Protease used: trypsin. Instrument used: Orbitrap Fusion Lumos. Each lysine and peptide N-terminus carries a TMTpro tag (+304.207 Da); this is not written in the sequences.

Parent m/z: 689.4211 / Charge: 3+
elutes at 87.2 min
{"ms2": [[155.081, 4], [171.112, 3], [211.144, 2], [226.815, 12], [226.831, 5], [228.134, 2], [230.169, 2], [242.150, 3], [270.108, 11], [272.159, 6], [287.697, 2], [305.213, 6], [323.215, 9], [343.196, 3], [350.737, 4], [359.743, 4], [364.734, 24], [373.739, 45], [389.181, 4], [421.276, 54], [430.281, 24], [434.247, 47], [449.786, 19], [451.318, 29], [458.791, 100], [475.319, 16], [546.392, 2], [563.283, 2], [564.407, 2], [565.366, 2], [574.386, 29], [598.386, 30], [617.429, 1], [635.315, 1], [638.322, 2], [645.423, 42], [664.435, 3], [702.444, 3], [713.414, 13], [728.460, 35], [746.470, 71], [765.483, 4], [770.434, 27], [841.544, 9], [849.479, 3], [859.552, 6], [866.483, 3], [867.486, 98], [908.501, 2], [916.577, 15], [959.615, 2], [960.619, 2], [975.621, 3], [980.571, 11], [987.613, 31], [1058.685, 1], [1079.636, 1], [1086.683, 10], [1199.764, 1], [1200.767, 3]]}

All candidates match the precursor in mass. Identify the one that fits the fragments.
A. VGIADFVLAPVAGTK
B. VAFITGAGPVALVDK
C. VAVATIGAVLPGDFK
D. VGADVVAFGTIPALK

Choose C, VAVATIGAVLPGDFK. Matches (b and y ions) = 3 for A, 2 for B, 17 for C and 2 for D.

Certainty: 99%
Fragment assignments:
m/z 155.081: PG internal
m/z 171.112: AV internal
m/z 211.144: LP internal
m/z 228.134: GAV internal
m/z 242.150: AVA internal
m/z 270.108: PGD internal
m/z 272.159: VAT internal
m/z 305.213: cleaved tag
m/z 343.196: AVAT internal
m/z 434.247: y5(2+)
m/z 451.318: y1
m/z 475.319: b2
m/z 546.392: a3
m/z 574.386: b3
m/z 598.386: y2
m/z 617.429: a4
m/z 645.423: b4
m/z 713.414: y3
m/z 728.460: b5-H2O
m/z 746.470: b5
m/z 770.434: y4
m/z 841.544: b6-H2O
m/z 849.479: y5-H2O
m/z 859.552: b6
m/z 867.486: y5
m/z 916.577: b7
m/z 959.615: a8
m/z 980.571: y6
m/z 987.613: b8
m/z 1058.685: a9
m/z 1079.636: y7
m/z 1086.683: b9
m/z 1199.764: b10